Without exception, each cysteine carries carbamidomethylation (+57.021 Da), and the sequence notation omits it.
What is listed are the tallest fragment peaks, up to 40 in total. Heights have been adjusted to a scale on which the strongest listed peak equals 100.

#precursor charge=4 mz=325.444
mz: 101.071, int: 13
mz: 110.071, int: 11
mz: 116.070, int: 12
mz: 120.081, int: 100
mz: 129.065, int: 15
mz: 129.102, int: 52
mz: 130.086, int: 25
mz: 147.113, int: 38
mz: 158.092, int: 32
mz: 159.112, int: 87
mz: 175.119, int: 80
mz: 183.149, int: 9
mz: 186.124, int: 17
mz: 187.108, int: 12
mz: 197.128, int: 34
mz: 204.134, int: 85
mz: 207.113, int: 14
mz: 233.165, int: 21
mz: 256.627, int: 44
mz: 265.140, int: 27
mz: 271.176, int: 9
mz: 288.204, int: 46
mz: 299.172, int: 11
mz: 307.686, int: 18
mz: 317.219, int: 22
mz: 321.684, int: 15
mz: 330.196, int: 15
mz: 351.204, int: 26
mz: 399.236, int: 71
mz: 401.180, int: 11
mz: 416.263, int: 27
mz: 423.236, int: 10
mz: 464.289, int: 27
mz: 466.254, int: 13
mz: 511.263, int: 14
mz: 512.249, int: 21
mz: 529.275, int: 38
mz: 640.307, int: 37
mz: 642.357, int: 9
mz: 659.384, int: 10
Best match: KREDLQLQIR (prob. 99%)
Formula: C55H99N19O17
Calculated monoisotopic mass: 1297.7466 Da
Backbone bonds with an ion: 5 of 9
Protein match: Importin subunit alpha (TGME49_252290, A0A125YID0)
Position in protein: 22-31
Order taken from the database: K1-D4, Q6-L7
Labelled peaks: 175.12 (y1); 399.24 (y3-NH3); 288.20 (y2); 256.63 (b4-NH3^2); 529.28 (b4); 158.09 (y1-NH3); 416.26 (y3); 265.14 (b4^2); 512.25 (b4-NH3); 321.68 (b5^2); 511.26 (b4-H2O); 101.07 (imm. Q); 401.18 (RED internal); 271.18 (y2-NH3); 642.36 (b5)

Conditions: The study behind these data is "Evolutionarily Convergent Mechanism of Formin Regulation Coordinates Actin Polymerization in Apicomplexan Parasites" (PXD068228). The origin of the sample is Toxoplasma gondii ME49. Experimental condition: strain: ME49; extract: in-gel tryptic digest. Protease: trypsin. Spectra were acquired on Orbitrap Eclipse.